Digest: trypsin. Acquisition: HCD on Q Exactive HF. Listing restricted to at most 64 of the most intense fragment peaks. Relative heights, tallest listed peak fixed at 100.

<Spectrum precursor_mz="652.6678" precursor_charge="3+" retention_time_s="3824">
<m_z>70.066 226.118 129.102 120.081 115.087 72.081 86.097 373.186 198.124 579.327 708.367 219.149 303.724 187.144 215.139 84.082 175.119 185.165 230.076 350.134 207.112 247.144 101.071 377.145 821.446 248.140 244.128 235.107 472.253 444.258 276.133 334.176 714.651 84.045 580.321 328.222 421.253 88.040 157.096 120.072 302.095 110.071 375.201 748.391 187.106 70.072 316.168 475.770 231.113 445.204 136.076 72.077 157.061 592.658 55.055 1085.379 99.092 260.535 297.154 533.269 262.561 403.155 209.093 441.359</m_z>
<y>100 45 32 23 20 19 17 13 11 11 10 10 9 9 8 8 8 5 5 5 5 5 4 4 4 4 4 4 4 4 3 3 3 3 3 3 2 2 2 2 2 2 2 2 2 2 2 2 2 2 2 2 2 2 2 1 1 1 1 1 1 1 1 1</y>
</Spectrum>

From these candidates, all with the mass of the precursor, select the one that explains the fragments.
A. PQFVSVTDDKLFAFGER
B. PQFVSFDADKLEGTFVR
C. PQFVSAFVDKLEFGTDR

B - PQFVSFDADKLEGTFVR. Series b and y, matched ions: 4 for A, 8 for B and 4 for C.

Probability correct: 99%
Identified fragments:
  70.066 Imm-P
  226.118 b2
  120.081 Imm-F
  72.081 Imm-V
  86.097 Imm-L/I
  373.186 b3
  198.124 a2
  579.327 y5
  708.367 y6
  219.149 FV-CO internal
  84.082 Imm-K-NH3
  175.119 y1
  350.134 SFD internal
  207.112 SF-CO internal
  247.144 FV internal
  101.071 Imm-Q
  821.446 y7
  248.140 QF-CO internal
  244.128 DK internal
  235.107 SF internal
  472.253 b4
  444.258 a4
  276.133 QF internal
  334.176 FVS internal
  84.045 Imm-E-H2O
  421.253 y3
  88.040 Imm-D
  302.095 DAD internal
  375.201 QFV internal
  187.106 VS internal
  209.093 b2-NH3